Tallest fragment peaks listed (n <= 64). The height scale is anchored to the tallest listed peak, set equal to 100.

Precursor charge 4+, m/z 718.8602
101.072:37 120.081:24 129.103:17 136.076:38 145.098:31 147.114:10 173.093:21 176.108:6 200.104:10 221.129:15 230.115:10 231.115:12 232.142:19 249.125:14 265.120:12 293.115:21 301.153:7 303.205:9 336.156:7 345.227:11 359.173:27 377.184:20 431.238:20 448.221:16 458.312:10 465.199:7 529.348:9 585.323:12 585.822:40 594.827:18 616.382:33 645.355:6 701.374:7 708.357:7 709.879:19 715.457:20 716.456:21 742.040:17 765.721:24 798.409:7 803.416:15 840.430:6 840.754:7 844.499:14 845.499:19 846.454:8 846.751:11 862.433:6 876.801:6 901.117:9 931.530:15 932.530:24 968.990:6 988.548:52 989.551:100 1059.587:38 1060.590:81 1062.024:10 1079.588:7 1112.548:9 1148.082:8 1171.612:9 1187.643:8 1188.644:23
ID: TAYELATGETLQKVDFEDVRGMDGVK (fairly high, 90%)
Formula: C124H198N32O44S | Monoisotopic mass: 2871.3960 Da | Explained intensity: 28% | Backbone bonds with an ion: 10 of 25
Fragment annotation: imm(Y) (136.08); imm(Q) (101.07); a2 (145.10); y21+++ (765.72); imm(F) (120.08); b2 (173.09); y8++ (431.24); y20+++ (742.04); y1-H2O (129.10); y22+++ (803.42); y19++ (1062.02); y1 (147.11); ATG internal (230.12); y3 (303.21); y20++ (1112.55); y21++ (1148.08); y19+++ (708.36); b4 (465.20); b3 (336.16); y17++ (968.99)

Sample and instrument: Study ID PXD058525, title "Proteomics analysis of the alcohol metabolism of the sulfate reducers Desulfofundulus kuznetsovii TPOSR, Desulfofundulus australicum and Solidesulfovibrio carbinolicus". The sample: material: cells; genotype: wild type; treatment: electron donor: methanol; dose: 20 mM; medium: sulfate basal medium with cobalt and vitamin B12; time: mid-exponential phase. Cleavage enzyme: trypsin. Instrument and fragmentation method: Orbitrap Exploris 480, HCD.